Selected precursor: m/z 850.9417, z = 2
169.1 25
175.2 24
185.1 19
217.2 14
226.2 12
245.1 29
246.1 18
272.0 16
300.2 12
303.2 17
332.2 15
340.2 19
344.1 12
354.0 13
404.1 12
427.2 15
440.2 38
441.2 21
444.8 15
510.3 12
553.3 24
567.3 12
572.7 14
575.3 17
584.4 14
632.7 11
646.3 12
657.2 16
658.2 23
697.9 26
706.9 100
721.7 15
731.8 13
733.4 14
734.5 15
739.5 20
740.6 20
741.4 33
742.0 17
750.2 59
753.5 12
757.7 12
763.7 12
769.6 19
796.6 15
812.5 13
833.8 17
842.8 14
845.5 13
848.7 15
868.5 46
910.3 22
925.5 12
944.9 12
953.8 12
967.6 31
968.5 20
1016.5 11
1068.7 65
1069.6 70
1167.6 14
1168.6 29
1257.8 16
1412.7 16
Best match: TTSPFVTVEWLHQR, very high, 99%
Molecular formula: C78H117N21O22; Theoretical neutral mass: 1699.8682 Da; Intensity explained: 32%; Cleavages seen: 10 of 13; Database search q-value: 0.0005; Protein: 3-mercaptopyruvate sulfurtransferase (sseA, A0A2N9ARF7); Residues: 2-15; Measured neutral mass: 1699.869 Da; Residues whose order the peaks leave open: S3-P4, Q13-R14
Ion assignments: 175.2 [y1 or a2], 185.1 [b2-H2O], 303.2 [y2], 440.2 [y3], 553.3 [y4], 584.4 [y9++], 658.2 [y10++], 734.5 [b7], 739.5 [y5], 750.2 [y12++], 868.5 [y6], 967.6 [y7], 968.5 [y7 M+1], 1068.7 [y8], 1167.6 [y9]

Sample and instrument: Taxon: Methylorubrum extorquens PA1. Enzyme used for proteolysis: trypsin. The spectra come from Orbitrap Fusion, and fragmentation was by HCD. The fragment scans are low resolution (about ±0.5 m/z).